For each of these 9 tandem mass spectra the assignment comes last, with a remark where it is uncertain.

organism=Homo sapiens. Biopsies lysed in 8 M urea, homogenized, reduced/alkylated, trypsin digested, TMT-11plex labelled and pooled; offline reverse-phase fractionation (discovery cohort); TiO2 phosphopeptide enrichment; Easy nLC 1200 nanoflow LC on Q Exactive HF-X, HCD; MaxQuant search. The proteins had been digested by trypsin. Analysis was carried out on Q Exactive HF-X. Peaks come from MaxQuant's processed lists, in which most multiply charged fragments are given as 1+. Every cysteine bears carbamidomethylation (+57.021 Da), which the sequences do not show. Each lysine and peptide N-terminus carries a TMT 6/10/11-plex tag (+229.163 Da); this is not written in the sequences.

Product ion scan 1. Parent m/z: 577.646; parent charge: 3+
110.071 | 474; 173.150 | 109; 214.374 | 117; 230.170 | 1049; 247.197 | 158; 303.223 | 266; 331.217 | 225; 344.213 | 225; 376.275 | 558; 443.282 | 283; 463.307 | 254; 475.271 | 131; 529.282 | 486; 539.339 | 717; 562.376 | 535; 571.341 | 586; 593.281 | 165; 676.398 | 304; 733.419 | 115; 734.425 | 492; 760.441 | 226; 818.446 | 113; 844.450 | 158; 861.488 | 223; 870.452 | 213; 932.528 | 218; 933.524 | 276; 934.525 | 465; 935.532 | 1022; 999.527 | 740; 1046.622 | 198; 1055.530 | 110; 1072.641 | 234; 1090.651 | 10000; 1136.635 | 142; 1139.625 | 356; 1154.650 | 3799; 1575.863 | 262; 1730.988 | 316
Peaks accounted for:
y1	376.275
y2	539.339
y3	676.398
y4	733.419
b1	344.213
b2	443.282
b3	571.341
b6	870.452
b8	1055.530
y5-NH3	844.450
immonium H	110.071
intact tag	230.170
Interpretation: NVQPSDQGHYK
Estimated confidence: 99%
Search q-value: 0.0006; Order taken from the database: P4-D6

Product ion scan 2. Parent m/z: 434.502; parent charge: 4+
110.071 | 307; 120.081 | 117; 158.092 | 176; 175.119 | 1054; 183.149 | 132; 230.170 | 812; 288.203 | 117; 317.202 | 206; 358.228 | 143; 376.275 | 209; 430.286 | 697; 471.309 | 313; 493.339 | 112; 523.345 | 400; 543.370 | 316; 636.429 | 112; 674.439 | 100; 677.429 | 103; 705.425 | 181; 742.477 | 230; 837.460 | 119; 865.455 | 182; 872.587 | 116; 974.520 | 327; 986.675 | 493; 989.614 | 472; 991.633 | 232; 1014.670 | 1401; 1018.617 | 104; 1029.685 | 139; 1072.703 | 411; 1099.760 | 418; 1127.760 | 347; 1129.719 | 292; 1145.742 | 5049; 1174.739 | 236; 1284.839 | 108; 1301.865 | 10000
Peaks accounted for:
y1	376.275
y2	523.345
y3	636.429
b1	358.228
b2	471.309
b4	705.425
b5	865.455
a4	677.429
a5	837.460
immonium H	110.071
immonium F	120.081
intact tag	230.170
Interpretation: QLPHCHPLFK
Estimated confidence: 90%
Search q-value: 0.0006; Order taken from the database: P3-H4, H6-P7

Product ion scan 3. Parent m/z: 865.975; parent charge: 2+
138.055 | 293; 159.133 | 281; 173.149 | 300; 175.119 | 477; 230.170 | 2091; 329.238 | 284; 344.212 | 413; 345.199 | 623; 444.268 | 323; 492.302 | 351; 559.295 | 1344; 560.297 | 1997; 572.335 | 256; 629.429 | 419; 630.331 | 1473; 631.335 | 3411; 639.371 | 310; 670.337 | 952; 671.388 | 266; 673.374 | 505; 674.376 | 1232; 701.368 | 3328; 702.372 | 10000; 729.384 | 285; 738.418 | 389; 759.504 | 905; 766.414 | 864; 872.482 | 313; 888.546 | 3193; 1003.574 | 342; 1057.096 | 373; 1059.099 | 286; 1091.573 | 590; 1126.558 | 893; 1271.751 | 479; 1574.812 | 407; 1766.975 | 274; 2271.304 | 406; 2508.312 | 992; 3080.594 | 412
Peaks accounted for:
y1	175.119
y6	738.418
b1	329.238
b2	492.302
b3	639.371
b10++	729.384
intact tag	230.170
Interpretation: VYFPEQIHDVVR
Estimated confidence: 90%
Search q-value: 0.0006; Order taken from the database: P4-Q6, I7-V10

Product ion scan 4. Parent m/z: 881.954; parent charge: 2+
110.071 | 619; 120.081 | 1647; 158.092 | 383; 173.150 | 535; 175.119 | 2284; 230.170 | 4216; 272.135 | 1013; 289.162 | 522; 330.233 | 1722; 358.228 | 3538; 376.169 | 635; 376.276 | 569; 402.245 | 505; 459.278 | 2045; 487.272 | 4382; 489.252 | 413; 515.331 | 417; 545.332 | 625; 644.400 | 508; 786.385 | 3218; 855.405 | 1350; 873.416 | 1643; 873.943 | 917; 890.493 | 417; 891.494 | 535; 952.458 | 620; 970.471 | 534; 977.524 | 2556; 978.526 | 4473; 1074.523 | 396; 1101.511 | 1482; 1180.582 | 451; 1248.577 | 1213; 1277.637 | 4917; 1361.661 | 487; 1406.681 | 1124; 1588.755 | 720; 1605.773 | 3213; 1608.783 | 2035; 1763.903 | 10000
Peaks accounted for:
y1	175.119
y2	289.162
y3	402.245
y4	515.331
y7	890.493
y8	977.524
b1	358.228
b2	487.272
b5	786.385
b6	873.416
b7	970.471
b8	1101.511
b9	1248.577
b10	1361.661
y1-NH3	158.092
y2-NH3	272.135
b6-H2O	855.405
b7-H2O	952.458
a1	330.233
a2	459.278
internal-PMF	376.169
internal-PMFI	489.252
immonium F	120.081
intact tag	230.170
Interpretation: QEPSDSPMFIINR
Estimated confidence: 99%
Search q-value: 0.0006; Order taken from the database: P3-D5

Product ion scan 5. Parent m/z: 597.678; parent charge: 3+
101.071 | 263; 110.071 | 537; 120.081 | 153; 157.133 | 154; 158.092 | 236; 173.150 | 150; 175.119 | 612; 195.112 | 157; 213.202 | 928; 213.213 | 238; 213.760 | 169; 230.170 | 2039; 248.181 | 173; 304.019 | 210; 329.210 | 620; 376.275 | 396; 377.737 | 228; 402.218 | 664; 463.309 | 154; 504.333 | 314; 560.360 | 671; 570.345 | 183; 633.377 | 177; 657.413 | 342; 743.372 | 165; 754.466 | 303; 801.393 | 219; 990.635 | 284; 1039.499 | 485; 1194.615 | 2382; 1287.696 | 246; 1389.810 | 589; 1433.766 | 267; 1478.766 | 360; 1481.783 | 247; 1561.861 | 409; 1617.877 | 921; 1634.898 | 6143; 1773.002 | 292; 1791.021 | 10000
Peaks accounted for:
y1	376.275
y2	504.333
y3	633.377
y4	990.635
y8	1389.810
b2	402.218
b6	801.393
b8	1287.696
precursor	1791.021
immonium Q	101.071
intact tag	230.170
Interpretation: GDVNGEKEQK
Estimated confidence: 90%
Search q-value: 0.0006; Order taken from the database: G1-D2, V3-E6

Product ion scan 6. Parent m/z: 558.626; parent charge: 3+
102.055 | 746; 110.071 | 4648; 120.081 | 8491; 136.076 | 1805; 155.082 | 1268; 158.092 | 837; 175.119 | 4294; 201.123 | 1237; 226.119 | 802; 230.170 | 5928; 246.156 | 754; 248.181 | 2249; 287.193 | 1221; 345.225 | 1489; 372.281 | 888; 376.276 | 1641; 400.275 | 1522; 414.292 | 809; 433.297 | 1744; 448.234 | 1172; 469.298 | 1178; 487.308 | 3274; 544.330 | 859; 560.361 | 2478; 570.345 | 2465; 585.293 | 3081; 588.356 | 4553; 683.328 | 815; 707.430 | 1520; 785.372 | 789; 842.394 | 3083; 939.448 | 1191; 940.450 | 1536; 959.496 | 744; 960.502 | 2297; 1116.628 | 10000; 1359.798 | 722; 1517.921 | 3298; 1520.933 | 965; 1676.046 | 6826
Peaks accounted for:
y1	175.119
y3	448.234
y4	585.293
y6	785.372
y7	842.394
y8	939.448
b1	287.193
b2	400.275
b3	487.308
b4	588.356
y1-NH3	158.092
b3-H2O	469.298
b4-H2O	570.345
a2	372.281
a4	560.361
internal-PG	155.082
internal-LS	201.123
internal-PGA	226.119
immonium E	102.055
immonium H	110.071
immonium F	120.081
intact tag	230.170
Interpretation: GLSTFPGAEHCLR
Estimated confidence: 99%
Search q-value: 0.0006; Order taken from the database: A8-E9, C11-L12

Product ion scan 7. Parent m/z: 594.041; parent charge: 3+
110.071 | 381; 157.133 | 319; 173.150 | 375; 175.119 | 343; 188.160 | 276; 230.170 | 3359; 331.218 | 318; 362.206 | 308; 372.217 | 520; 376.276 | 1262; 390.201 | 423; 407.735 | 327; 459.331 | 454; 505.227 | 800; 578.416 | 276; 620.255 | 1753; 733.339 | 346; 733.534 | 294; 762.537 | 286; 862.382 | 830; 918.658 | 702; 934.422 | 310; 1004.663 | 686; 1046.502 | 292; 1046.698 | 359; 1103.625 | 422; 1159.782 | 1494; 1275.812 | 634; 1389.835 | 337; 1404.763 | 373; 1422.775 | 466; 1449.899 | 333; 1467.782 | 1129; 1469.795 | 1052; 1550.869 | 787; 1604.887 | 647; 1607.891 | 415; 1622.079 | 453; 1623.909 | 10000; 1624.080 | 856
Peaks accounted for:
y1	175.119
y11	1449.899
b1	331.218
intact tag	230.170
Interpretation: TPIILSKPPAER
Estimated confidence: 60%

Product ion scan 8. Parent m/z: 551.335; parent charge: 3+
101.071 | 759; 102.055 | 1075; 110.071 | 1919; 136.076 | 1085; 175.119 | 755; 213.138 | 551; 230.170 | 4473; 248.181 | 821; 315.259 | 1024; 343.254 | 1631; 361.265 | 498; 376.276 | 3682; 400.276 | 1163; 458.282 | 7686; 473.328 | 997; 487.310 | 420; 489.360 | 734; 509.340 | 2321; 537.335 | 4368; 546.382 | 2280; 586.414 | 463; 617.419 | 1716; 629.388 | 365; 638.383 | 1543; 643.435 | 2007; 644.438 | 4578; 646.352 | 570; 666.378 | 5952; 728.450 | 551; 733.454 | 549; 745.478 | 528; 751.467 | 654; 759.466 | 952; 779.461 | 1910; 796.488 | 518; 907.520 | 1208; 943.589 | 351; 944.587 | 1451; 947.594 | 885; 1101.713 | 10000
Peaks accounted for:
y1	376.276
y2	489.360
y3	546.382
y4	617.419
y5	745.478
b1	343.254
b2	400.276
b3	537.335
b4	666.378
b5	779.461
b6	907.520
y5-NH3	728.450
a1	315.259
a3	509.340
a4	638.383
a5	751.467
immonium Q	101.071
immonium E	102.055
immonium H	110.071
intact tag	230.170
Interpretation: LGHELQQAGLK
Estimated confidence: 99%
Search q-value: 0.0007; Order taken from the database: none

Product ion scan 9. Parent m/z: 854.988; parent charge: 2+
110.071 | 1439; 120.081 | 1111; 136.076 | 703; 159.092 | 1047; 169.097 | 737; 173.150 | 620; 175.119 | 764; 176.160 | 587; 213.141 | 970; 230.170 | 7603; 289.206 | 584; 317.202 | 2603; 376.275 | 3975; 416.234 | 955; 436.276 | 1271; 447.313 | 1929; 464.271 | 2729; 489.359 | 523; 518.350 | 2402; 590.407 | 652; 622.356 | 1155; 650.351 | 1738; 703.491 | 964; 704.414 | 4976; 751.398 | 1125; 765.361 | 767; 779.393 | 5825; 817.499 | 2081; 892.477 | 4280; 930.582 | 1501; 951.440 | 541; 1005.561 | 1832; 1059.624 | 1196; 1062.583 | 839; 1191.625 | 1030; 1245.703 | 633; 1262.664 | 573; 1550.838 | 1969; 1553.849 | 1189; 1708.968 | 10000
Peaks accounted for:
y1	376.275
y2	447.313
y3	518.350
y5	704.414
y6	817.499
y7	930.582
y8	1059.624
y9	1245.703
b1	317.202
b2	464.271
b3	650.351
b4	779.393
b5	892.477
b6	1005.561
b7	1062.583
b8	1191.625
b9	1262.664
a1	289.206
a2	436.276
a3	622.356
a4	751.398
precursor	1708.968
immonium F	120.081
immonium W	159.092
intact tag	230.170
Interpretation: SFWELIGEAAK
Estimated confidence: 99%
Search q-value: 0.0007; Order taken from the database: none